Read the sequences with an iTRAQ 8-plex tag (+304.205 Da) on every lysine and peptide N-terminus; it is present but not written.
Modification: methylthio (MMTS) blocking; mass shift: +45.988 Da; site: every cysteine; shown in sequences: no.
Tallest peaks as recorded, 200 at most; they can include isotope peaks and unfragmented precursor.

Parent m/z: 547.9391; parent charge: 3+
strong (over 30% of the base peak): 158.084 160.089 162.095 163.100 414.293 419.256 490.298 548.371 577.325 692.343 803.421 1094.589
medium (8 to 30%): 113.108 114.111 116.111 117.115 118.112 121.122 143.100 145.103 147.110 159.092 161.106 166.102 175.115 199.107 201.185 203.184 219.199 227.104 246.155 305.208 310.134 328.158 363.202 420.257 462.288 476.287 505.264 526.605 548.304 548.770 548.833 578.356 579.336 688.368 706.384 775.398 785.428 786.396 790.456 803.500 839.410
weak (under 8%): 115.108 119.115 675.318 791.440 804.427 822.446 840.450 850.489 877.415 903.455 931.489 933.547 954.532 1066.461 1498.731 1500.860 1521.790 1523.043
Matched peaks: 113.11 reporter ion, 114.11 reporter ion, 115.11 reporter ion, 116.11 reporter ion, 117.12 reporter ion, 118.11 reporter ion, 119.12 reporter ion, 121.12 reporter ion, 363.20 y3, 419.26 b1, 420.26 b1 M+1, 476.29 y4, 490.30 b2, 577.33 b3, 675.32 b4-NH3, 688.37 y6-H2O, 692.34 b4, 706.38 y6, 775.40 b5-CH4SO, 785.43 y7-H2O, 786.40 y7-NH3, 803.42 y7, 804.43 y7 M+1
Candidate peptides:
#1 NASDM(ox)PETITSR (confidence 99%)
Modified residues: oxidation on M5
Chemical formula: C59[13C]7H112N19[15N]O26S
Mass error: -1.7 ppm
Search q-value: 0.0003
From protein: Signal peptide peptidase (HM13, Q8TCT9)
Position in protein: 62-73
Precursor neutral mass: 1640.795 Da

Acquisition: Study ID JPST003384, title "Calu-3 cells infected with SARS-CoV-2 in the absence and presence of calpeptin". The sample is from Homo sapiens. Conditions of this sample: strain: Calu-3; material: cells. Peptides were produced with trypsin as the protease. What were the spectra measured on? TripleTOF 5600.